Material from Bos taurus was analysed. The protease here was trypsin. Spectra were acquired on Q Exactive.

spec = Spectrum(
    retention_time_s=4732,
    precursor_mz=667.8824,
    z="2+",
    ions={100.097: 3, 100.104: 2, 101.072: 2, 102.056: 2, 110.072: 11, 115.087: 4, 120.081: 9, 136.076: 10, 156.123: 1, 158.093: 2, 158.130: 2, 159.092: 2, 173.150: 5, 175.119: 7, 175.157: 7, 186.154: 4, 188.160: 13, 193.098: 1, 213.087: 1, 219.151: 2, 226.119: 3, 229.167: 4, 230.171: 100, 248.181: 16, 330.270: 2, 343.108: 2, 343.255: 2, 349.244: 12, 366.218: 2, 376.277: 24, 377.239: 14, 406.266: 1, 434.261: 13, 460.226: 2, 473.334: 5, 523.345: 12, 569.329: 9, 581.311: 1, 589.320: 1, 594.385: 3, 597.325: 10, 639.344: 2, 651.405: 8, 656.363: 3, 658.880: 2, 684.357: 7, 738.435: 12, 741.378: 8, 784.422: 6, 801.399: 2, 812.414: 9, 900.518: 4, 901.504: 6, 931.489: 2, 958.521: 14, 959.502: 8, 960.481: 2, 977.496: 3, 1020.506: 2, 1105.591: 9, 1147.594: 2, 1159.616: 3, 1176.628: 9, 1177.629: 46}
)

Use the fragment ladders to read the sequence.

For precursor m/z 667.8824 and charge 2+: neutral mass 1333.750 Da.

y series, reading in from the C-terminus, initial value water plus a proton (19.018):
y1 376.277: +357.259 = K(+229.16)
y2 523.345: +147.068 = F
y3 594.385: +71.040 = A
y4 651.405: +57.020 = G
y5 738.435: +87.030 = S
y6 901.504: +163.069 = Y
y7 958.521: +57.017 = G
What remains between the final y ion and the whole peptide (MH+)? 376.24 = F with the terminal +229.16

Take a proton (1.007) as the start and read the b series from the N-terminus:
b1 377.239: +376.232 = F with the terminal +229.16
b2 434.261: +57.022 = G
b3 597.325: +163.064 = Y
b4 684.357: +87.032 = S
b5 741.378: +57.021 = G
b6 812.414: +71.036 = A
From the last b ion to the whole peptide (MH+ - H2O): 504.33 = a gap (could be F + K(+229.16), in either order)

The peptide matched here is (+229.16)-FGYSGAFK(+229.16); its mass is calculated as 1333.744 Da.

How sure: very high, 99%
Assigned peaks:
230.17: tag ion
376.28: y1
958.52: y7
377.24: b1
434.26: b2
523.35: y2
738.44: y5
349.24: a1
136.08: Y immonium
597.33: b3
569.33: a3
120.08: F immonium
812.41: b6
651.41: y4
741.38: b5
684.36: b4
784.42: a6
901.50: y6
594.39: y3
656.36: a4
658.88: parent-18^2
406.27: a2